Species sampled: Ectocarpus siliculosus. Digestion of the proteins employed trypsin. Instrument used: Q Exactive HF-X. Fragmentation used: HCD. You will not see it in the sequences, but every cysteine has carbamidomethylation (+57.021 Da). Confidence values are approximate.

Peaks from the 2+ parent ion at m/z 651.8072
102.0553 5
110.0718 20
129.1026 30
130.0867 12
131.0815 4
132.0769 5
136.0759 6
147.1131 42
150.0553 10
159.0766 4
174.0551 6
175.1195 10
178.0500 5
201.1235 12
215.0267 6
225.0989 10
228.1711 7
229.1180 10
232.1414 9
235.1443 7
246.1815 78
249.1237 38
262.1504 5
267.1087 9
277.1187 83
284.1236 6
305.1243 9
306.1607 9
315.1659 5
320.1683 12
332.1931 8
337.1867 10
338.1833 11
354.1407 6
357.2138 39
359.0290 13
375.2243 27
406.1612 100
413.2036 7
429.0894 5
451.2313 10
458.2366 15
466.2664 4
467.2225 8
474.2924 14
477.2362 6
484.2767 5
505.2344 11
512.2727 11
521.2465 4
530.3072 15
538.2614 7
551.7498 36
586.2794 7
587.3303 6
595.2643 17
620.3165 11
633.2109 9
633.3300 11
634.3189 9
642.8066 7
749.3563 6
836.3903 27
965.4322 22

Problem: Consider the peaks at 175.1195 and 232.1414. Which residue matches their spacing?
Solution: The difference is 57.0219, which corresponds to glycine (G), residue mass 57.0215.

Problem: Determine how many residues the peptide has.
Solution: 11 residues in total.

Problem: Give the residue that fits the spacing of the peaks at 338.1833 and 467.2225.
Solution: The distance between the peaks is 129.0392, which fits the residue mass of glutamate (E), 129.0426.

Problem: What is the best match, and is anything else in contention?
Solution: ISHESYQPEGR [99%]

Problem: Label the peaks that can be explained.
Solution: imm(E) = 102.0553, imm(H) = 110.0718, imm(Y) = 136.0759, y1 = 175.1195, b2 = 201.1235, y2 = 232.1414, internal PEG = 284.1236, b3-H2O = 320.1683, b3 = 338.1833, internal SHE = 354.1407, y4 = 458.2366, b4 = 467.2225, y9^2 = 551.7498, y10^2 = 595.2643, precursor-H2O^2 = 642.8066, y6 = 749.3563, y7 = 836.3903, y8 = 965.4322

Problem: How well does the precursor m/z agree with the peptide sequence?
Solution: Compared with the calculated m/z (651.8073), the error amounts to -0.1 ppm.

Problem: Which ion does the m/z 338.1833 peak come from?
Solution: The annotation at m/z 338.1833 is b3, which stands for the first 3 residues (ISH), charge 1+.

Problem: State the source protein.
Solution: 41 kDa flavoprotein (Esi_0075_0050, D7G6I7), residues 55 to 65.

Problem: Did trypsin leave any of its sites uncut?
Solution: None.